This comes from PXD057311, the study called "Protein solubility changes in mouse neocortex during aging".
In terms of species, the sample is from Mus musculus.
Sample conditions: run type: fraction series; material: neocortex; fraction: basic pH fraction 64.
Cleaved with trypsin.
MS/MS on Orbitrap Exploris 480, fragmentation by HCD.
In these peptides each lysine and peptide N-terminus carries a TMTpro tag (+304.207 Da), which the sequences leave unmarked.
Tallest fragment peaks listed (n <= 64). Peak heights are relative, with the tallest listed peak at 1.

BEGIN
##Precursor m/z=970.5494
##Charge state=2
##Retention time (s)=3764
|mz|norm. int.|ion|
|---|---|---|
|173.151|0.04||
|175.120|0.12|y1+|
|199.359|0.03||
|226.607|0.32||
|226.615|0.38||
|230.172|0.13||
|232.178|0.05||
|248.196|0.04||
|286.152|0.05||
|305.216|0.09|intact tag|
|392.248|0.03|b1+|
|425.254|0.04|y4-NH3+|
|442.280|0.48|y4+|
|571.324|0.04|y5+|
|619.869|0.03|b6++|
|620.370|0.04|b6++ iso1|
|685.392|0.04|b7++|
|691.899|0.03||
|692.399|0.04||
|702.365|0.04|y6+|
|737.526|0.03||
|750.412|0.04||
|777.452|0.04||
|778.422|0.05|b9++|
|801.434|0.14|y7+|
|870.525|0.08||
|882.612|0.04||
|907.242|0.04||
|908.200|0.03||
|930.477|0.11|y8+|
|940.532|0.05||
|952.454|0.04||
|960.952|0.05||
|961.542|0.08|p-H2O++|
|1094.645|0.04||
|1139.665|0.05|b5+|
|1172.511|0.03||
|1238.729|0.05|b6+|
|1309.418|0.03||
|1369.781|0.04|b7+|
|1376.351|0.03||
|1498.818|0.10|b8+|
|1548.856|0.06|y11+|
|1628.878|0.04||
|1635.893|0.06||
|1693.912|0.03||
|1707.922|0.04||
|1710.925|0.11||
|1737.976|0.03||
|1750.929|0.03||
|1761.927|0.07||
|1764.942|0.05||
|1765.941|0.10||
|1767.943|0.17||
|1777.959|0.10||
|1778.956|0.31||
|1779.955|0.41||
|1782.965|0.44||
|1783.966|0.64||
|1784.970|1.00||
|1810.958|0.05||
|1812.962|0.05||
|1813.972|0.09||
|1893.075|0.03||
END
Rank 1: SGKEEVMEGPLR
Chance of being right: 0.99
Modified residues: only the fixed ones | Chemical formula: C71[13C]14H144N18[15N]4O26S | Calculated monoisotopic mass: 1939.0694 Da | Error: +7.7 ppm | Cleavages seen: 8 of 11 | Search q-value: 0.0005 | From protein: Intercellular adhesion molecule 5 (Icam5, Q60625) | Position in protein: 529-540 | Species: Mus musculus